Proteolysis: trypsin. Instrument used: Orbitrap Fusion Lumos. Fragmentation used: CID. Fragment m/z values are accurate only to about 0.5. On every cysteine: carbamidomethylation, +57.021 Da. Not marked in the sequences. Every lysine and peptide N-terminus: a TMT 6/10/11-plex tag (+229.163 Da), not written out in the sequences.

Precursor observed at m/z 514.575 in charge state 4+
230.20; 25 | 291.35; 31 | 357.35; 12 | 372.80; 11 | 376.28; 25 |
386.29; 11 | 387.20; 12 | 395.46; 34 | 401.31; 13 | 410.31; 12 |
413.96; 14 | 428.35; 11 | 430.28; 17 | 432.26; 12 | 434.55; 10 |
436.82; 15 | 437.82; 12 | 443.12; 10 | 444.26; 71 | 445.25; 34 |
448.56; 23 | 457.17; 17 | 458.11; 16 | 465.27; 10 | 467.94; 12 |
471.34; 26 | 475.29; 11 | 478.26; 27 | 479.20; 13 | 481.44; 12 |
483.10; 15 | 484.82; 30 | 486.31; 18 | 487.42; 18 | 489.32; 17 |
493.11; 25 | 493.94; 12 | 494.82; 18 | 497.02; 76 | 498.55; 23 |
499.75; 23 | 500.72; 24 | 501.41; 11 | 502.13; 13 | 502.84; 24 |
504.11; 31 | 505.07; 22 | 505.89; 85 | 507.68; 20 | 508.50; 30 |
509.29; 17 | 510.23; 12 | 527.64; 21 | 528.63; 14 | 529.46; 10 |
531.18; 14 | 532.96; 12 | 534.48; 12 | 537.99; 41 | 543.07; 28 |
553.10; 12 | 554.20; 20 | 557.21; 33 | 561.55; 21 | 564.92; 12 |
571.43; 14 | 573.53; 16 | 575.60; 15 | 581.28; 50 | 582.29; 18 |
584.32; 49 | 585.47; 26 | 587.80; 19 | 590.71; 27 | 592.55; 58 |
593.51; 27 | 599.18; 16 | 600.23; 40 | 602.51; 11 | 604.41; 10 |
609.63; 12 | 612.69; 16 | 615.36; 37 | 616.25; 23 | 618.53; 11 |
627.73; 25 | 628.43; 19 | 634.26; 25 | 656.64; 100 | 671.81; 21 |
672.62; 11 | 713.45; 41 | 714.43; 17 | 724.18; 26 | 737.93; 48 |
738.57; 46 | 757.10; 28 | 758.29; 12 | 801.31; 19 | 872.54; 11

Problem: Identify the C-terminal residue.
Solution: R = arginine.

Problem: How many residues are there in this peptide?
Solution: Residues: 15.

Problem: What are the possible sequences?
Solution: SILGLLKAGYHGVLR, almost certain

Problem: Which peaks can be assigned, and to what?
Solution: y3 387.20, y4 444.26, y5 581.28, y7 801.31, y7++ 401.31, y8++ 436.82, y9++ 615.36, y10++ 671.81, y12++ 757.10, b2 430.28, b4 600.23, b5 713.45, b7++ 592.55, b9++ 656.64, b10++ 737.93, b11+++ 537.99, b12+++ 557.21, y5++ or y8+++ 291.35, b5 M+1 714.43

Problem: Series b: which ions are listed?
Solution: b2, b4, b5, b7, b9, b10, b11 and b12.

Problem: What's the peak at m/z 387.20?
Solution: Peak at m/z 387.20, assigned y3: the last 3 residues (VLR), charge 1+.

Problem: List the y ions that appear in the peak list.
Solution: y3, y4, y5, y7, y8, y9, y10 and y12.

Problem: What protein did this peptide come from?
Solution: Alpha-tocopherol transfer protein (Ttpa, P41034), residues 91 to 105.